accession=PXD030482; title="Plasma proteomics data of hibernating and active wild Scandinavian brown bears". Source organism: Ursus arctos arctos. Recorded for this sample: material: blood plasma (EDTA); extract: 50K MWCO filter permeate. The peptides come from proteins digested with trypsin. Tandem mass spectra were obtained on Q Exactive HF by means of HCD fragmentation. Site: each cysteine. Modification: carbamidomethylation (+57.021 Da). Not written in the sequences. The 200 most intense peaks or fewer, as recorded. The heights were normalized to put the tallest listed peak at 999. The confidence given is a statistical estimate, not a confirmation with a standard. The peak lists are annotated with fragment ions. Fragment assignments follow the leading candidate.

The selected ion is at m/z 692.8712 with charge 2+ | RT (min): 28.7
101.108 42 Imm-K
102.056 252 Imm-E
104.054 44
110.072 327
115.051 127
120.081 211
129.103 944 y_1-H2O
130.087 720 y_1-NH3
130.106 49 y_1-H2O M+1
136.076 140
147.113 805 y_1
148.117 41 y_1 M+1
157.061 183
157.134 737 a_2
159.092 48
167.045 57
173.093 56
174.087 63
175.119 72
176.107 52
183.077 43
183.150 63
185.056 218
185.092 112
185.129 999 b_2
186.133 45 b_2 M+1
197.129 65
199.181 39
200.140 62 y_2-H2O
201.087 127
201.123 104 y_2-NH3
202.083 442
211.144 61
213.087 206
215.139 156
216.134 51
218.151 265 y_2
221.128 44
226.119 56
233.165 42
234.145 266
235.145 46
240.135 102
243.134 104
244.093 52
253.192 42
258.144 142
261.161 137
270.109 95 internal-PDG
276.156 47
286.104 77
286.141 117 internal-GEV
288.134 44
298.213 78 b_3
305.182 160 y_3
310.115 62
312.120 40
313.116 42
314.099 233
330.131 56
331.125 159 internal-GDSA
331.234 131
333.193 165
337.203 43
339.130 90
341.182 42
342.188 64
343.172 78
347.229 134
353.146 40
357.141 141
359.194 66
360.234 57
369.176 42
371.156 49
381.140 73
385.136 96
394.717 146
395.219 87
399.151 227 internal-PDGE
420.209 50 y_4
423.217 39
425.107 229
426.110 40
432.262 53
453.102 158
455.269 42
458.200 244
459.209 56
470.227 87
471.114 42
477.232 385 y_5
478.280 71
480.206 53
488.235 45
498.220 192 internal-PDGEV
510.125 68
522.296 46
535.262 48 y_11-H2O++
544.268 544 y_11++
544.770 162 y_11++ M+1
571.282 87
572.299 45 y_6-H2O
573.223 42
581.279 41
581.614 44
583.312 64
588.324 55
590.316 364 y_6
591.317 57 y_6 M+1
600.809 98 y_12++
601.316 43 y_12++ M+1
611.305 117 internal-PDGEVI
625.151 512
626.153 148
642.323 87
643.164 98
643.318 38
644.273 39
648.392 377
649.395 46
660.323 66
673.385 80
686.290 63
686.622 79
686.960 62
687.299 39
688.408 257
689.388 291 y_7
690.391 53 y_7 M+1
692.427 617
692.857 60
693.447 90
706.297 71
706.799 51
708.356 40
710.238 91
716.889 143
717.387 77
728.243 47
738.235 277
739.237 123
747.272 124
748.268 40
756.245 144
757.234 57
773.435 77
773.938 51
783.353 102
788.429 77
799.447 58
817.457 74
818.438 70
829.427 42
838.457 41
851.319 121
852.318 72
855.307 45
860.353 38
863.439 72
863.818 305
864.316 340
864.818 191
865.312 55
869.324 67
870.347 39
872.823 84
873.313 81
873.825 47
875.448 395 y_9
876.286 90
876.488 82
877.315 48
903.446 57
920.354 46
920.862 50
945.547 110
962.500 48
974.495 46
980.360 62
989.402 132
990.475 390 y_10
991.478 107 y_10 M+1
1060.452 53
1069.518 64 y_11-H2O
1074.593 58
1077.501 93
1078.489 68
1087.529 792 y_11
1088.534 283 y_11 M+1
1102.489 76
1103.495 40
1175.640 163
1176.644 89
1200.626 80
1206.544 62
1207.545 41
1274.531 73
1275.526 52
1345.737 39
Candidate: AILPDGEVIGDSAK
Chance of being right: 0.99
Competing matches: none found
Molecular formula: C60H101N15O22 | Precursor error: +2.4 ppm | Backbone bonds with an ion: 11 of 13 | Specificity: one end was not made by the enzyme | Order taken from the database: A1-I2, G6-E7